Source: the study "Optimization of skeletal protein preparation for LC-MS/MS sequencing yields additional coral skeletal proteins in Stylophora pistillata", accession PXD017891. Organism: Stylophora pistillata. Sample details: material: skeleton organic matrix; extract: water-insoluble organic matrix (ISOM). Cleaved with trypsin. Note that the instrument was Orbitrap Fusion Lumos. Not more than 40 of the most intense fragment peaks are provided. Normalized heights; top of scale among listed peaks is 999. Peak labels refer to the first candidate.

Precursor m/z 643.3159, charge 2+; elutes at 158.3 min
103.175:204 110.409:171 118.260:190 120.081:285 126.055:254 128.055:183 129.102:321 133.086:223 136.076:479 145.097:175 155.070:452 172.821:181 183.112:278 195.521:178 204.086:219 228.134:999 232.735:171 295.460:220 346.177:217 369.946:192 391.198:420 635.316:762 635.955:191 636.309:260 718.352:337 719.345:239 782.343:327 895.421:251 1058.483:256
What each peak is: 129.10: y1-H2O, 136.08: Y immonium, 228.13: b2, 391.20: b3, 635.32: y5, 718.35: y6-CH4SO, 782.34: y6, 895.42: y7, 1058.48: y8
Proposed sequence: LNYLM[Oxidation]PYNNK
How sure: 0.80
Other possibilities: something else (0.20)